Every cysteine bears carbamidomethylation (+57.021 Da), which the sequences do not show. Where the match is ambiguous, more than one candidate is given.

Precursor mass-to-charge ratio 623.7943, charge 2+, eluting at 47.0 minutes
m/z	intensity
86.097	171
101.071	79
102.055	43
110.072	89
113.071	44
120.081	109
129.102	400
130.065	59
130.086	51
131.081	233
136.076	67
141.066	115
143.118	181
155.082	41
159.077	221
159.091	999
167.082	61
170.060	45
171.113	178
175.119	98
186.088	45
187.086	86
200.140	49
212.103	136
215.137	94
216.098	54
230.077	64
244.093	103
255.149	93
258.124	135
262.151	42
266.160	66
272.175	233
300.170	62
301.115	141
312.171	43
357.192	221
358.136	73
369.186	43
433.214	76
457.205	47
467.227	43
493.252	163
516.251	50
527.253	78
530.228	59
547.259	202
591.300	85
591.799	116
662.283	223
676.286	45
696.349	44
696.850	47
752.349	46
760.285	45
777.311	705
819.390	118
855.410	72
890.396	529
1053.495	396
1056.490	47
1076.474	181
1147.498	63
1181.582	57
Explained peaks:
159.091: W immonium
777.311: y7+
890.396: y8+
272.175: WL-CO internal
662.283: y6+
357.192: b3+
547.259: y5+
143.118: a2+
1076.474: y9+
171.113: b2+
86.097: L/I immonium
258.124: AW internal
175.119: y1+
433.214: y4+
230.077: DN internal
300.170: WL internal
530.228: y5-NH3+
760.285: y7-NH3+
262.151: y2+
Proposed peptides:
1. VAWLDDNGNSR - 0.99
Explained intensity: 51%; Source protein: glutamate dehydrogenase (NADP(+)) (GDH1, D8LK56); Residues: 148-158; Protein's organism: Ectocarpus siliculosus; Order not fixed by the main ion series: V1-A2, G8-N9

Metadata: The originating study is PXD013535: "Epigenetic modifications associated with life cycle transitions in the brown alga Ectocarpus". This one is from Ectocarpus siliculosus. The sample: strain: Ec32; material: histones from isolated nuclei; extract: acid-extracted histones, SDS-PAGE gel band, protease digest. Proteolysis was carried out with trypsin. Mass spectrometer Q Exactive HF-X, fragmentation HCD.